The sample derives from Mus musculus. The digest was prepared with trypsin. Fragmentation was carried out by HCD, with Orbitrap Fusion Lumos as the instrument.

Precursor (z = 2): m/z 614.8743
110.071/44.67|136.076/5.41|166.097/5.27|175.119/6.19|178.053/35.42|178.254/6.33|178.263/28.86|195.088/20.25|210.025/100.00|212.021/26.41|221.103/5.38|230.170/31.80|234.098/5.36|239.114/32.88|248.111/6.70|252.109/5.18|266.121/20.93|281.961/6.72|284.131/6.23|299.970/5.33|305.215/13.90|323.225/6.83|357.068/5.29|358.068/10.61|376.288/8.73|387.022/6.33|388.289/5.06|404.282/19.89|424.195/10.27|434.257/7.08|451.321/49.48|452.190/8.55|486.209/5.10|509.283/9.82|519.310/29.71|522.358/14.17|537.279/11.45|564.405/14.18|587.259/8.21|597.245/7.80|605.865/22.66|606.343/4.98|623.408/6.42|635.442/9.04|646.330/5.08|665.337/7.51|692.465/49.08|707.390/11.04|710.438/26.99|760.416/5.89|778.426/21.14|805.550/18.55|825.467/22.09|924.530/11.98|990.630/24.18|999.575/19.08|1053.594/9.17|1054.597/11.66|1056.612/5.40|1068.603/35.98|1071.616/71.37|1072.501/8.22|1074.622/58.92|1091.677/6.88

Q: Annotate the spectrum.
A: y1 +K[TMTpro] = 451.321 | y2 +L = 564.405 | y3 +A = 635.442 | y4 +G = 692.465 | y5 +I = 805.550 | y7 +GQ = 990.630 | y8 +T = 1091.677 | b2 +HT = 239.114 | b4 +GQ = 424.195 | b5 +I = 537.279 | b7 +GA = 665.337 | b8 +L = 778.426 | b2-18 = 221.103 | b8-18 = 760.416 | a5 = 509.283 | prec-18^2 = 605.865 | imm H = 110.071 | intact tag = 305.215

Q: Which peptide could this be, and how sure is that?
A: HTGQIGALK[TMTpro]
Certainty: 99%

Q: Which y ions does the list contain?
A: y1, y2, y3, y4, y5, y7 and y8.